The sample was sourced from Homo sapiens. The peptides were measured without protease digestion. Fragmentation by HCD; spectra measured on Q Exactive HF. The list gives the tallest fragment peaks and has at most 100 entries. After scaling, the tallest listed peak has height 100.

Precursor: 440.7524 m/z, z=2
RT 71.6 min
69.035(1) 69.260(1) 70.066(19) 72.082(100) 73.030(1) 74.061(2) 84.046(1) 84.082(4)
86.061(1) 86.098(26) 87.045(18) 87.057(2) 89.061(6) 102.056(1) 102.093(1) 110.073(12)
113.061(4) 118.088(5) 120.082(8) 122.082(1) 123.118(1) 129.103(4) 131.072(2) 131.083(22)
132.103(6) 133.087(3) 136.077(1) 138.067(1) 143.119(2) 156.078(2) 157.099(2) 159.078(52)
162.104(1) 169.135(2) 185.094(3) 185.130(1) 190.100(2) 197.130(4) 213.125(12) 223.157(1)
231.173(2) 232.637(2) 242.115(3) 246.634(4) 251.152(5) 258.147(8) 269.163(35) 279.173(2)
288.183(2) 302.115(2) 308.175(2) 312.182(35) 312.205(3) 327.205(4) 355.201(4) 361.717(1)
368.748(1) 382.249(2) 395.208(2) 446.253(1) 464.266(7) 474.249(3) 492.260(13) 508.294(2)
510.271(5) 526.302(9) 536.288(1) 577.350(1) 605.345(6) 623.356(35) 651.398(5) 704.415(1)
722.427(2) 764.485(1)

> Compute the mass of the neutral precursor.
879.490 Da. Working: subtract the proton mass 1.00728 from the m/z, then multiply by 2.

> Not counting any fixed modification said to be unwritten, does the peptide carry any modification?
No modification to report.

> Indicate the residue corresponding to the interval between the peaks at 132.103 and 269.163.
The match is histidine (H): gap 137.060, residue mass 137.059.

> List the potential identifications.
SAVPSGLHL, almost certain

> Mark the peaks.
70.07: immonium P, 72.08: immonium V, 86.10: immonium L/I, 110.07: immonium H, 131.08: a2, 132.10: y1, 157.10: int(PS-CO), 159.08: b2, 169.14: int(VP-CO), 185.09: int(PS), 197.13: int(VP), 242.12: int(PSG), 251.15: y2-H2O, 258.15: b3, 269.16: y2, 308.18: int(GLH), 312.18: y6^2+, 327.21: a4, 355.20: b4, 361.72: y7^2+, 382.25: y3, 395.21: int(SGLH), 492.26: int(PSGLH), 508.29: y5-H2O, 526.30: y5, 605.35: y6-H2O, 623.36: y6, 704.42: y7-H2O, 722.43: y7